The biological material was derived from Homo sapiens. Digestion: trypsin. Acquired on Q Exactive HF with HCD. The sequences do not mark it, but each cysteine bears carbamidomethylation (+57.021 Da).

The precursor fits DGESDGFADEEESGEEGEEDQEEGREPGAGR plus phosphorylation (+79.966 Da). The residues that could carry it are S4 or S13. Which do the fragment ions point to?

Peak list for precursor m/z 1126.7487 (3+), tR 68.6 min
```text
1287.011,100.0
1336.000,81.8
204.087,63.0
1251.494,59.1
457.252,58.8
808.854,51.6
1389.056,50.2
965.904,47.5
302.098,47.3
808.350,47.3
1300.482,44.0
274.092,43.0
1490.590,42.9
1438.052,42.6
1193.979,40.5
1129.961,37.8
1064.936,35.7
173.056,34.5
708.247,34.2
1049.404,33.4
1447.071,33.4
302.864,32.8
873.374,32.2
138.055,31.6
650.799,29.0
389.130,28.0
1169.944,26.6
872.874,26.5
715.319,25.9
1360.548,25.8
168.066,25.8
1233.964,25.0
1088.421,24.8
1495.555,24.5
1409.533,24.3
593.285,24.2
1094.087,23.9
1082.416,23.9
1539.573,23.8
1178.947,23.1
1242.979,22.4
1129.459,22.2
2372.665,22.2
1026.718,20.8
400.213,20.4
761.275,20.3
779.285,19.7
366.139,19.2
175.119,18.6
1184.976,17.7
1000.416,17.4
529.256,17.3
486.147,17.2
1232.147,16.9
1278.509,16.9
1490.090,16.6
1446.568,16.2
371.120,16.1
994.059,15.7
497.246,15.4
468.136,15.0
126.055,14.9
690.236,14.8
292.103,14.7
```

The location is S13: DGESDGFADEEES[Phospho]GEEGEEDQEEGREPGAGR. The ions y23++ at 1300.482, y24++ at 1336.000 and y26++ at 1438.052 fit S13 and not S4.

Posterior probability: 99%
Annotation:
- y24-H3PO4++, 1287.011
- y24++, 1336.000
- y23-H3PO4++, 1251.494
- y5+, 457.252
- y15++ isotope, 808.854
- y26-H3PO4++, 1389.056
- y18++, 965.904
- b3+, 302.098
- y15++, 808.350
- y23++, 1300.482
- y28-H3PO4++ isotope, 1490.590
- y26++, 1438.052
- y22-H3PO4++, 1193.979
- y21-H3PO4++ isotope, 1129.961
- y20-H3PO4++, 1064.936
- b2+, 173.056
- b7+, 708.247
- y19++, 1049.404
- y27-H3PO4++ isotope, 1447.071
- y16++ isotope, 873.374
- y12++, 650.799
- b4+, 389.130
- y21-NH3++, 1169.944
- y16++, 872.874
- y13++, 715.319
- y25-H3PO4++, 1360.548
- y22-H2O++, 1233.964
- y27++, 1495.555
- y25++, 1409.533
- y11++, 593.285
- precursor-H3PO4+++, 1094.087
- y22++, 1242.979
- y21-H3PO4++, 1129.459
- y8++, 400.213
- b8-H2O+, 761.275
- b8+, 779.285
- y1+, 175.119
- y19-H3PO4++, 1000.416
- y10++, 529.256
- b5-H2O+, 486.147
- y28-H3PO4++, 1490.090
- y27-H3PO4++, 1446.568
- b4-H2O+, 371.120
- b7-H2O+, 690.236